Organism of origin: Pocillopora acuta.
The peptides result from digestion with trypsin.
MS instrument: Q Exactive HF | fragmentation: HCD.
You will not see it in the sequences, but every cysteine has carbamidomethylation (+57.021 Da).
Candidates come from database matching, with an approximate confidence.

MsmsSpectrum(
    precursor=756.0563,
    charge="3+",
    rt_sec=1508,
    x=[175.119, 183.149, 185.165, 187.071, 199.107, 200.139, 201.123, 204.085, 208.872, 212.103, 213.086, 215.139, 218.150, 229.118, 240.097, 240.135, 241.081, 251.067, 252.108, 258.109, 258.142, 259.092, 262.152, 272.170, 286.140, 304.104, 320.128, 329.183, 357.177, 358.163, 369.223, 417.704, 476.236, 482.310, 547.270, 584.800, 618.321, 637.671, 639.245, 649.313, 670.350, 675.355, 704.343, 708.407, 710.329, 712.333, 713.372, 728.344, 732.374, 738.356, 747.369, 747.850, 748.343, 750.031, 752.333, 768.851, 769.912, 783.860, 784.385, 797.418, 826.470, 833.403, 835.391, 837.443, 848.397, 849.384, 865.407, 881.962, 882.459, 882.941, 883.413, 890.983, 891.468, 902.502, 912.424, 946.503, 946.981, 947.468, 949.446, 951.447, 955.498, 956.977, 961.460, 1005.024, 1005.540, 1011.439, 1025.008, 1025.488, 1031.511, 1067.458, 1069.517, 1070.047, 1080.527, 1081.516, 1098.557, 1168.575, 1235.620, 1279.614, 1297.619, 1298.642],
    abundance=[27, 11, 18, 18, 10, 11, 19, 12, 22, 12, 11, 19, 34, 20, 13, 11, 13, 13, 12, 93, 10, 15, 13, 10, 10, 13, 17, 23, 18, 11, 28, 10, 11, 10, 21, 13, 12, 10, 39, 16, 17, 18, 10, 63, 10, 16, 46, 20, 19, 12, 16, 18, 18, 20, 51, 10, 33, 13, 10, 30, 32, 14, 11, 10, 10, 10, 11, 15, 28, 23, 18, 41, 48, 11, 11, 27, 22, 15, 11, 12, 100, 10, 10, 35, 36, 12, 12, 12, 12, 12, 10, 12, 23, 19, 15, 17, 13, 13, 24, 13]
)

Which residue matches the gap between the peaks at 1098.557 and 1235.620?
Delta = 137.063; match: histidine (H) (residue mass 137.059).

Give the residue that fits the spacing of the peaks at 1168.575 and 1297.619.
The distance between the peaks is 129.044, which fits the residue mass of glutamate (E), 129.043.

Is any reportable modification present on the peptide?
Negative.

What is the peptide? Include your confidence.
- AGEVEELIKEHEQVKAEEAK - 0.99

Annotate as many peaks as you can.
internal GE = 187.071, y2-H2O = 200.139, y2-NH3 = 201.123, y2 = 218.150, internal EV = 229.118, b3-H2O = 240.097, internal EE-H2O = 241.081, b3 = 258.109, internal EE = 259.092, internal GEV = 286.140, y3-H2O = 329.183, b4 = 357.177, internal EVE = 358.163, y4 = 476.236, y5 = 547.270, y10²⁺ = 584.800, b11²⁺ = 618.321, y11²⁺ = 649.313, y6 = 675.355, b7-H2O = 710.329, y12²⁺ = 713.372, b7 = 728.344, y19³⁺ = 732.374, b13-NH3²⁺ = 738.356, y13²⁺ = 769.912, y14²⁺ = 826.470, y15-H2O²⁺ = 881.962, y15-NH3²⁺ = 882.459, y15²⁺ = 890.983, y8 = 902.502, y16-H2O²⁺ = 946.503, y16-NH3²⁺ = 946.981, y16²⁺ = 955.498, y17²⁺ = 1005.024, b18²⁺ = 1025.008, b10 = 1098.557, y10 = 1168.575, b11 = 1235.620, y11-H2O = 1279.614, y11 = 1297.619